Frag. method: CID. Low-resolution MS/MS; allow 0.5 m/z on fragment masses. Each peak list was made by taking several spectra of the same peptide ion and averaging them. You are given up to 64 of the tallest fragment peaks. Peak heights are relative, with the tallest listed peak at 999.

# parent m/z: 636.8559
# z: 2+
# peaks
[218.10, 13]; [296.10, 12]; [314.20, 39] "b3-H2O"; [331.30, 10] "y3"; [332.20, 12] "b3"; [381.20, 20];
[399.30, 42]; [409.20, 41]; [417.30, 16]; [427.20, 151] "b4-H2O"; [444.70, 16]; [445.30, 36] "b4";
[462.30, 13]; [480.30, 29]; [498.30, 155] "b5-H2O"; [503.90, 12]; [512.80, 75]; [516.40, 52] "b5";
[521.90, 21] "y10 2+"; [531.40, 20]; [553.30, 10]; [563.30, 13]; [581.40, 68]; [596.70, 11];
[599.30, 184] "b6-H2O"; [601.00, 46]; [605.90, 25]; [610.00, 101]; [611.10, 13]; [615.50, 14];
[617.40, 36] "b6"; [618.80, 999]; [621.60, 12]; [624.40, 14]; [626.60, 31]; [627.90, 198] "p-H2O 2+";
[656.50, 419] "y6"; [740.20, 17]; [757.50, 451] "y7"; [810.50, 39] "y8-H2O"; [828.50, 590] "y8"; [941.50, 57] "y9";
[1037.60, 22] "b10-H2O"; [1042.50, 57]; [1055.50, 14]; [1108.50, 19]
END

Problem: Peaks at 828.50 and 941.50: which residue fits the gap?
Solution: The gap is 113.00, which matches leucine or isoleucine (L/I), residue mass 113.08.

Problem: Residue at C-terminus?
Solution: K, that is, lysine.

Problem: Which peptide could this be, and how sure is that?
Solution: ETTIATPDLLAK - firm

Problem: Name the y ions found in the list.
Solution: y3, y6, y7, y8, y9 and y10.